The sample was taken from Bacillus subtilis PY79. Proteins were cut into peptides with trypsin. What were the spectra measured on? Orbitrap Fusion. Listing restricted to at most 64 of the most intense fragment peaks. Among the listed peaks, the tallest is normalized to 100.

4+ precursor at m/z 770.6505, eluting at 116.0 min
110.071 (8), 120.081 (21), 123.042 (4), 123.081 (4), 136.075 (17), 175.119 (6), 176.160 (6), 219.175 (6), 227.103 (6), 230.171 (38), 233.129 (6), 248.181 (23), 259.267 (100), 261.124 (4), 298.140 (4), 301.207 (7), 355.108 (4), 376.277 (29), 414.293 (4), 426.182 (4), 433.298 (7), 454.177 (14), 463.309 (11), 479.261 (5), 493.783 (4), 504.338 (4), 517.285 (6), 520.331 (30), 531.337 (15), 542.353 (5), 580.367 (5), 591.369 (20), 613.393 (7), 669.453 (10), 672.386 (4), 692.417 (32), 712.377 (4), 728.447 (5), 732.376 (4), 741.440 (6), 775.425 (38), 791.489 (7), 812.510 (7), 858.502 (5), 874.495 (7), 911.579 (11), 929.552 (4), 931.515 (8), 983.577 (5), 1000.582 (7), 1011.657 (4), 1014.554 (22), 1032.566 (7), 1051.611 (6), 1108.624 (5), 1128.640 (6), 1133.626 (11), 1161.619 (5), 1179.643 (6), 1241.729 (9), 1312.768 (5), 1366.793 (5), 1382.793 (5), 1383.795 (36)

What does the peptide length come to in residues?
The peptide is 26 residues long.

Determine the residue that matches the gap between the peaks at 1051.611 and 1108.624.
The observed gap, 57.013, agrees with the residue mass of glycine (G), 57.021.

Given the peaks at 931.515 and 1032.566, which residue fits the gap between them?
With a residue mass of 101.048, threonine (T) matches the gap of 101.051.

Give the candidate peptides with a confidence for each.
(+229.16)-ITSPM(+15.99)VGTFYASSSPEAGPYVTAGSK(+229.16), probability 0.99

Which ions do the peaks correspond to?
775.43  b5
230.17  whole tag
692.42  y5
520.33  y3
376.28  y1
1014.55  b8-H2O
120.08  imm(F)
591.37  y4
136.08  imm(Y)
531.34  b3
463.31  y2
931.52  b7
1032.57  b8
791.49  y6
874.50  b6
1179.64  b9
1051.61  y8
1161.62  b9-H2O
1108.62  y9
298.14  internal-PEA
Apparently also in the isolation window: (+229.16)-ALQAAGLEVTAIR, charge 2, m/z 771.47; its peaks: y1 175.12, b2 414.29, b3 542.35, b4 613.39, y8 858.50, y9 929.55, b8 983.58, y10 1000.58, y11 1128.64, y12 1241.73